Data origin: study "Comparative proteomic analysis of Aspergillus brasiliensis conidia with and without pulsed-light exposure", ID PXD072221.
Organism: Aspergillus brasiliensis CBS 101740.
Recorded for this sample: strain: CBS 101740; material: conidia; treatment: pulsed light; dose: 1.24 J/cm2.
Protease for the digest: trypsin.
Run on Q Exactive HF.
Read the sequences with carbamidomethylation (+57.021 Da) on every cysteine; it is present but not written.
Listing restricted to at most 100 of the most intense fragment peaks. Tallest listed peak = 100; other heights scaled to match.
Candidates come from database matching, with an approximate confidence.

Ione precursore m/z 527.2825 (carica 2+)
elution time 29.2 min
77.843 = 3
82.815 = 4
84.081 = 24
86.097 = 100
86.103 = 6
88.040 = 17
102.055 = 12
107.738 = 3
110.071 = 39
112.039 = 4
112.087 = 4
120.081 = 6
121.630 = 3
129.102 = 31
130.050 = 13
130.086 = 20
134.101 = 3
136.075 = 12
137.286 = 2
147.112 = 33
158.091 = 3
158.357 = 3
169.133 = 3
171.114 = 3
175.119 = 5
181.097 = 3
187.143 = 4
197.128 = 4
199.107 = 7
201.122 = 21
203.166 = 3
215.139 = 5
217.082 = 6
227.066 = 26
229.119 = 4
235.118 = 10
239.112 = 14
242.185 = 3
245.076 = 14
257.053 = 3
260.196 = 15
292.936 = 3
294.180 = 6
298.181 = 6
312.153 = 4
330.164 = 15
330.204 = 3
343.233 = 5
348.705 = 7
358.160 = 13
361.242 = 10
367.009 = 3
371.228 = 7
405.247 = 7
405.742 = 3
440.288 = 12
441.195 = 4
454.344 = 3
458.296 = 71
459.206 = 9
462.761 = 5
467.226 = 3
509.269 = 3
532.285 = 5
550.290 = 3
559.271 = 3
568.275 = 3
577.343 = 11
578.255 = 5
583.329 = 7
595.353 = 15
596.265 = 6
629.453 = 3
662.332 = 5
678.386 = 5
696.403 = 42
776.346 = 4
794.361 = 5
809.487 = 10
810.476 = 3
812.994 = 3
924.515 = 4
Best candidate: (ac)-SDITHPTIK, 99%
Formula: C46H76N12O16
Precursor error: +0.2 ppm
Intensity explained: 83%
Source protein: PABS domain-containing protein (ASPBRDRAFT_194500, A0A1L9UP84)
Residues: 2-10
Species: Aspergillus brasiliensis
Neutral mass: 1052.550 Da
Interpreted peaks:
147.112 → y1 +K
260.196 → y2 +I
361.242 → y3 +T
458.296 → y4 +P
595.353 → y5 +H
298.181 → y5^2+
696.403 → y6 +T
348.705 → y6^2+
809.487 → y7 +I
405.247 → y7^2+
924.515 → y8 +D
462.761 → y8^2+
130.050 → b1 +(ac)-S
245.076 → b2 +D
358.160 → b3 +I
459.206 → b4 +T
596.265 → b5 +H
794.361 → b7 +PT
129.102 → y1-H2O
130.086 → y1-NH3
242.185 → y2-H2O
343.233 → y3-H2O
440.288 → y4-H2O
577.343 → y5-H2O
678.386 → y6-H2O
227.066 → b2-H2O
441.195 → b4-H2O
578.255 → b5-H2O
102.055 → a1
217.082 → a2
330.164 → a3
568.275 → a5
171.114 → PT-CO internal
181.097 → PT-H2O internal
187.143 → IT-CO internal
197.128 → IT-H2O internal
199.107 → PT internal
201.122 → DI-CO internal
215.139 → IT internal
229.119 → DI internal
235.118 → HP internal
239.112 → TH internal
467.226 → DITH internal
84.081 → immonium K-NH3
86.097 → immonium L/I
88.040 → immonium D
110.071 → immonium H